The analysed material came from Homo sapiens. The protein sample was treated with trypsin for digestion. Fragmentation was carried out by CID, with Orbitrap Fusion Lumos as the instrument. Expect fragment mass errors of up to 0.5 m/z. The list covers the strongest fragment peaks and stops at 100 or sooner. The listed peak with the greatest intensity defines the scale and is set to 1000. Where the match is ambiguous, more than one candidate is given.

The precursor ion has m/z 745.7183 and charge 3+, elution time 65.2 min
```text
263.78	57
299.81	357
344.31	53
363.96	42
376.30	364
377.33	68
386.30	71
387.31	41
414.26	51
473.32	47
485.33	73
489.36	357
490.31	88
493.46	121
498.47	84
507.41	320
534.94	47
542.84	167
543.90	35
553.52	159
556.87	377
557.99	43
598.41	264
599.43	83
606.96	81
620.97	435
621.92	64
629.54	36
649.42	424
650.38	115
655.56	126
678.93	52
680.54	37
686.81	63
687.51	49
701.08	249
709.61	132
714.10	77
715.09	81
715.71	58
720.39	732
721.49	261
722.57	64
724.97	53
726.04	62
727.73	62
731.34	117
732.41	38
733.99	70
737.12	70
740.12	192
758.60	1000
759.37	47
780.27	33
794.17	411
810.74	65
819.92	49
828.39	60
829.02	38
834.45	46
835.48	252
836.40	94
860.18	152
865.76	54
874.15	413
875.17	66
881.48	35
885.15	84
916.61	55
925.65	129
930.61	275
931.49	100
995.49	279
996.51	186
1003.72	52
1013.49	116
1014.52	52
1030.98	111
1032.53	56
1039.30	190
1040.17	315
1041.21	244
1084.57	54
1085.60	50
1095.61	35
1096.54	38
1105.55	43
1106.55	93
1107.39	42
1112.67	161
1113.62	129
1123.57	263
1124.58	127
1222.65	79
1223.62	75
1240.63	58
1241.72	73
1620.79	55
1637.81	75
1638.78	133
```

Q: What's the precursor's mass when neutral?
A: 2234.133 Da, where the mass equals 3 times (m/z − 1.00728).

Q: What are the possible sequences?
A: [TMT6plex]-RPDQTWVQC[Carbamidomethyl]DAC[Carbamidomethyl]LK[TMT6plex], high, 99%

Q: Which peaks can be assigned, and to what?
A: 299.81 -> b3^2+; 376.30 -> y1; 377.33 -> y1 13C; 386.30 -> b1; 414.26 -> b5^2+; 489.36 -> y2; 490.31 -> y2 13C; 498.47 -> y6^2+ or b6-H2O^2+; 507.41 -> b6^2+; 553.52 -> y7-H2O^2+; 556.87 -> b7^2+; 598.41 -> b3; 599.43 -> b3 13C; 620.97 -> b8^2+; 649.42 -> y3; 650.38 -> y3 13C; 701.08 -> b9^2+; 720.39 -> y4; 721.49 -> y4 13C; 740.12 -> precursor-H2O^3+; 758.60 -> b10^2+; 794.17 -> b11^2+; 835.48 -> y5; 836.40 -> y5 13C; 874.15 -> b12^2+; 925.65 -> y13^2+; 930.61 -> b13^2+; 995.49 -> y6; 1013.49 -> b6; 1014.52 -> b6 13C; 1095.61 -> b7-NH3; 1105.55 -> y7-H2O; 1106.55 -> y7-NH3; 1107.39 -> y7-NH3 13C; 1112.67 -> b7; 1113.62 -> b7 13C; 1123.57 -> y7; 1124.58 -> y7 13C; 1240.63 -> b8; 1620.79 -> y11-NH3; 1637.81 -> y11

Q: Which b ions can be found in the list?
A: b1, b3, b5, b6, b7, b8, b9, b10, b11, b12 and b13.

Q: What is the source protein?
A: MORC family CW-type zinc finger protein 3 (MORC3, Q14149), residues 405 to 418.

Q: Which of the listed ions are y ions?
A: y1, y2, y3, y4, y5, y6, y7, y11 and y13.